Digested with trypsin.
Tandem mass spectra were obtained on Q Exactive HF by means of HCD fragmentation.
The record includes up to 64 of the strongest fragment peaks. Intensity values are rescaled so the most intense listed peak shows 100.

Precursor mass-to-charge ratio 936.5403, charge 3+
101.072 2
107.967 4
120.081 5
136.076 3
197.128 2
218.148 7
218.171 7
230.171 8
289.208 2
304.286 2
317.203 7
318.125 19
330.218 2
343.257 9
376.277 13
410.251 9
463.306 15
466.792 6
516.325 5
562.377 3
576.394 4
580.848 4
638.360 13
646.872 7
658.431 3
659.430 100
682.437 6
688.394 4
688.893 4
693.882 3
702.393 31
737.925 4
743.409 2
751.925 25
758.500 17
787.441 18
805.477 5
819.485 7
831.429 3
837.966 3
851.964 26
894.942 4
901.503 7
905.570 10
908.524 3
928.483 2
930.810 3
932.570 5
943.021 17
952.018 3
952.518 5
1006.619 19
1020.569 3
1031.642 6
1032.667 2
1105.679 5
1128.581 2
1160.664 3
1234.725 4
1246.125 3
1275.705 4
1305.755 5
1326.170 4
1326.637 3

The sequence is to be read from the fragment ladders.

With a charge of 3+, the precursor at m/z 936.5403 amounts to 2806.599 Da as a neutral molecule.

y ladder, read from the C-terminal end, beginning with water plus a proton (19.018):
y1 376.277: +357.259 = K(+229.16)
y2 463.306: +87.029 = S
y3 562.377: +99.071 = V
y4 659.430: +97.053 = P
y5 758.500: +99.070 = V
y6 905.570: +147.070 = F
y7 1006.619: +101.049 = T
y8 1105.679: +99.060 = V
y9 1234.725: +129.046 = E
y10 1305.755: +71.030 = A
Spacing between the final y ion and MH+: 1501.85 = unidentified residues

Starting from a proton (1.007), the b series reads from the N-terminus:
b1 343.257: +342.250 = L/I with the terminal +229.16
b(n) 682.437: +339.180 = unidentified residues
b(n) 819.485: +137.048 = H
b(n) 932.570: +113.085 = L/I
b(n) 1031.642: +99.072 = V
b(n) 1275.705: +244.063 = possibly D + E

From b 1275.705, y 1305.755 and the neutral mass: 227.15 = possibly A + R

Together the steps give [TMT6plex]-L[339.180 Da]HLV[244.063 Da][227.15 Da]AEVTFVPVSK[TMT6plex], with each open stretch written as its mass. L = Leu or Ile.

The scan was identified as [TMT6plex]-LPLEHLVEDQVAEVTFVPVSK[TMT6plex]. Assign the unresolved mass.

PLE accounts for the 339.180 gap (calc. 339.179).
ED accounts for the 244.063 gap (calc. 244.070).
QV accounts for the 227.15 gap (calc. 227.127).
The whole peptide comes to 2806.589 Da, against 2806.599 measured.

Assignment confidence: 99%
Peak identities:
101.072  immonium Q
120.081  immonium F
197.128  internal-VP
230.171  tag ion
330.218  y4++
343.257  b1
376.277  y1
410.251  b5++
463.306  y2
466.792  b6++
516.325  b7++
562.377  y3
580.848  b8++
638.360  b9++
659.430  y4
682.437  b4
693.882  b10-NH3++
702.393  b10++
743.409  b11-NH3++
751.925  b11++
758.500  y5
787.441  b12++
819.485  b5
851.964  b13++
901.503  b14++
905.570  y6
932.570  b6
943.021  b15-H2O++
952.018  b15++
952.518  b15++ isotope
1006.619  y7
1031.642  b7
1105.679  y8
1234.725  y9
1275.705  b9
1305.755  y10